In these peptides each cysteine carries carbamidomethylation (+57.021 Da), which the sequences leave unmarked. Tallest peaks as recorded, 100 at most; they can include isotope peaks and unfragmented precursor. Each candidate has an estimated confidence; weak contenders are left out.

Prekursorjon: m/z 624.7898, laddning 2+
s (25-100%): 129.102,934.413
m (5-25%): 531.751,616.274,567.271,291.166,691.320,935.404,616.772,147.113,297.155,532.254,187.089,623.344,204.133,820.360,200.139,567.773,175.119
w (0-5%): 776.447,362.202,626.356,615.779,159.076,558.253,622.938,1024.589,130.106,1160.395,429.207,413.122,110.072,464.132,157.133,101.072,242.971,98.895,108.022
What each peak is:
129.102: y1-H2O
934.413: y9
531.751: y10++
616.274: parent-NH3++
567.271: y11++
291.166: y3
691.320: y7
616.772: parent-NH3++ isotope
147.113: y1
297.155: b3-H2O
532.254: y10++ isotope
204.133: y2
820.360: y8
200.139: internal AK
567.773: y11++ isotope
362.202: y4
615.779: parent-H2O++
159.076: a2
558.253: b5
130.106: y1-H2O isotope
429.207: b4
Peptide call: DAKNEAEEASGK (confident, 99%)
Monoisotopic mass: 1247.5630 Da; Explained intensity: 80%; Bond coverage: 9 of 11; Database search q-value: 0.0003; Order not fixed by the main ion series: A6-E8

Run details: The material is from Musa AAB Group. The sample: material: fruit pulp; extract: phenol extraction, ammonium acetate precipitation, tryptic digest. For digestion, trypsin was used. The mass spectrometer was Q Exactive.